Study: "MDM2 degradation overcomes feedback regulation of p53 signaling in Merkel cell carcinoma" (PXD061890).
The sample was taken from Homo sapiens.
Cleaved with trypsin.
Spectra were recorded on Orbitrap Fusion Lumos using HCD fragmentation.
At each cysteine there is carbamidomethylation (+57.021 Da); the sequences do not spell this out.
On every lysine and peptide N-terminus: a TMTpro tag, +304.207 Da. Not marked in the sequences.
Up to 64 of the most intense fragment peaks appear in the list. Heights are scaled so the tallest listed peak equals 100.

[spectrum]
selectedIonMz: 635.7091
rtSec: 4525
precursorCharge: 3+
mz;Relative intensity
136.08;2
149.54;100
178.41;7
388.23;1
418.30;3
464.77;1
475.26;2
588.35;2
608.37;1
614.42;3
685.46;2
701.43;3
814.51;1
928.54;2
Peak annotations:
mz,ion
136.08,immonium Y
388.23,y4
418.30,b1
475.26,y5
588.35,y6
614.42,b3
685.46,b4
701.43,y7
814.51,y8
928.54,b6
Leading candidate: LPVANEYLLLSGGVR [near certain, 99%]
Modifications: only the fixed ones
Molecular formula: C81[13C]7H146N20[15N]2O24
Theoretical neutral mass: 1904.1056 Da
Precursor error: -0.1 ppm
Taxon: Homo sapiens